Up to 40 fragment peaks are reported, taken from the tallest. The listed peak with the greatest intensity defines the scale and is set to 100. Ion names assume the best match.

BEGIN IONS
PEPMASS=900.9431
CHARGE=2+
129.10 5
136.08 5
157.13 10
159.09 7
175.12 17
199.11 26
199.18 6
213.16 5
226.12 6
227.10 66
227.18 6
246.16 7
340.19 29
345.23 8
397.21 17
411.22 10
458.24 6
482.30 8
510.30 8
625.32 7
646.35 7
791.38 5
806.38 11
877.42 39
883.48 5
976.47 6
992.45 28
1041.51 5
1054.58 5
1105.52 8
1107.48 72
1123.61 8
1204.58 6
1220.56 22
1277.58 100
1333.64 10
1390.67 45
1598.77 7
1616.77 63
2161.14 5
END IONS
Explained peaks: 157.13 -> a2; 175.12 -> y1; 199.11 -> int(PE-CO); 227.10 -> int(PE); 246.16 -> y2; 340.19 -> int(LPE); 345.23 -> y3; 397.21 -> int(PELG); 411.22 -> b4; 510.30 -> int(PELGI); 625.32 -> int(PELGID); 646.35 -> y6; 806.38 -> y7; 877.42 -> y8; 992.45 -> y9; 1107.48 -> y10; 1220.56 -> y11; 1277.58 -> y12; 1390.67 -> y13; 1616.77 -> y15
Suggested sequence: ALPELGIDDAC(cam)TAEVAR - 0.99
Modifications: carbamidomethylation on C11 | Formula: C75H125N21O28S | Intensity explained: 82% | Bonds covered: 12 of 16 | From protein: Metal-dependent HD superfamily phosphohydrolase (SRIMR7_16130, A0ABY3Z0V7) | Protein positions: 151-167 | Protein's organism: Streptomyces rimosus | Measured neutral mass: 1799.872 Da | Stretches of unproven order: A1-L2, P3-E4, T12-E14

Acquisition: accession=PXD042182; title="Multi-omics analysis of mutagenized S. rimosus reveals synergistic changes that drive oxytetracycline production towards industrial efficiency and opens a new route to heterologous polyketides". The sample was taken from Streptomyces rimosus subsp. rimosus. Sample details: material: cells. Cleavage enzyme: trypsin. Instrument: Q Exactive HF. Processing: isotope clusters collapsed and converted to charge 1; other peaks left as measured.